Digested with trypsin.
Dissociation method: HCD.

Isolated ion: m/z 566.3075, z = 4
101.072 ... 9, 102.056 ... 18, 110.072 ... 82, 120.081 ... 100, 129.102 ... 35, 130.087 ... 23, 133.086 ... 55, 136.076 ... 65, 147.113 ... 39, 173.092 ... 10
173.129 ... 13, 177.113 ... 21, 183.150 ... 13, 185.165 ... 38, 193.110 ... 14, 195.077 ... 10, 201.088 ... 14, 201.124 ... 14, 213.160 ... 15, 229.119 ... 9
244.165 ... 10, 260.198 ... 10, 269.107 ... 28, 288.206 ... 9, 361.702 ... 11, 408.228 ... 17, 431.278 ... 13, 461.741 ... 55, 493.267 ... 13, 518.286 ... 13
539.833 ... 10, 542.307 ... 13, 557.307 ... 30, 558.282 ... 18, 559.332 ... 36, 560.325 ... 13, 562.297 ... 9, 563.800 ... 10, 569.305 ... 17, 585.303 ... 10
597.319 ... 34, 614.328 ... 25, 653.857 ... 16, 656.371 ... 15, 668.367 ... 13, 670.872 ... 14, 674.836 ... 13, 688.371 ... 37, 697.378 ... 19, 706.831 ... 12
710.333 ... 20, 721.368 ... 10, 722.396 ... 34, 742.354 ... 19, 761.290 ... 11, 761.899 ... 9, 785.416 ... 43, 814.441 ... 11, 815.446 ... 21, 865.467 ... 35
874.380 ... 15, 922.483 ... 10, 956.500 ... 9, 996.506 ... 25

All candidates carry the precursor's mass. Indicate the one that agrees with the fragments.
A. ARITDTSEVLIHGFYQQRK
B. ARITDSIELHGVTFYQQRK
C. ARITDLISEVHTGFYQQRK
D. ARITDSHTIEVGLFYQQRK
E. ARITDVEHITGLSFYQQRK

Answer: E (ARITDVEHITGLSFYQQRK). The matched b and y ions number 8 for A, 10 for B, 8 for C, 8 for D and 20 for E.

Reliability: almost certain, 99%
Fragment ions:
immonium Q: 101.072
immonium E: 102.056
immonium H: 110.072
immonium F: 120.081
y1-H2O+: 129.102
y1-NH3+: 130.087
immonium Y: 136.076
y1+: 147.113
LS-CO internal: 173.129
LS internal: 201.124
VE internal: 229.119
y5++: 361.702
y3+: 431.278
b8++: 461.741
y12+++: 493.267
b9++: 518.286
y4-NH3+: 542.307
b5+: 557.307
y4+: 559.332
y9++: 563.800
y14+++: 569.305
b11++: 597.319
y10++: 614.328
b12++: 653.857
b6+: 656.371
y11++: 670.872
b13-H2O++: 688.371
b13++: 697.378
y5+: 722.396
b14-H2O++: 761.899
b7+: 785.416
b8+: 922.483
y7+: 956.500